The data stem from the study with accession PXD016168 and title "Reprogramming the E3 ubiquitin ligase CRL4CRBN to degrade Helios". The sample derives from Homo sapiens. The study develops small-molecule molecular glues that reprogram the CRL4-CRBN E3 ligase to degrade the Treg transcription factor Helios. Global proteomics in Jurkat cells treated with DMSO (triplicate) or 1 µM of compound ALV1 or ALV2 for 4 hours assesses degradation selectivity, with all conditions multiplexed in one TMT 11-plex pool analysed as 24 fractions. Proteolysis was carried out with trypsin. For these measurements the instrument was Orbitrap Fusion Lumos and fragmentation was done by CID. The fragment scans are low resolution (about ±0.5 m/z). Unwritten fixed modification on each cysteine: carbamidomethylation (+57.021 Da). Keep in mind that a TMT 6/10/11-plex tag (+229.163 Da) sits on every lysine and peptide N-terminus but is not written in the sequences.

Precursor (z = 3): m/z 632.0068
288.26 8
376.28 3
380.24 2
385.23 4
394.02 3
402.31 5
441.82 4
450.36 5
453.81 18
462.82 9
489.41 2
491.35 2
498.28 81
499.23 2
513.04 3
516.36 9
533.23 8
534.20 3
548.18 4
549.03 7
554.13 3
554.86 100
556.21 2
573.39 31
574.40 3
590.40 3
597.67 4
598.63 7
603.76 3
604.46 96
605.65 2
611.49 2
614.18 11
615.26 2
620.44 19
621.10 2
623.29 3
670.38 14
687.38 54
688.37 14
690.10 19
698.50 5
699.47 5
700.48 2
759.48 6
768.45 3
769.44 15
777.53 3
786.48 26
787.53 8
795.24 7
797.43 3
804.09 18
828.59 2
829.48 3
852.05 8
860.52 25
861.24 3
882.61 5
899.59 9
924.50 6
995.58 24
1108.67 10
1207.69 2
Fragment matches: 288.26 is y_2 +IR; 402.31 is y_3 +N; 516.36 is y_4 +N; 573.39 is y_5 +G; 687.38 is y_6 +N; 786.48 is y_7 +V; 394.02 is y_7++; 899.59 is y_8 +L; 450.36 is y_8++; 797.43 is y_14++; 777.53 is b_5; 924.50 is b_6 +F; 462.82 is b_6++; 995.58 is b_7 +A; 498.28 is b_7++; 1108.67 is b_8 +L; 554.86 is b_8++; 1207.69 is b_9 +V; 604.46 is b_9++; 690.10 is b_11++ +NG; 804.09 is b_13++ +NN; 860.52 is b_14++ +I; 670.38 is y_6-NH3; 769.44 is y_7-NH3; 759.48 is b_5-H2O; 574.40 is y_5 isotope; 688.37 is y_6 isotope; 787.53 is y_7 isotope
Top hit: AM(ox)ELSFALVNGNNIR (0.99)
Mods: oxidation on M2
Formula: C79[13C]4H137N22[15N]O25S
Species: Homo sapiens
Neutral mass: 1892.999 Da
Residues the ladder does not order: M2-S5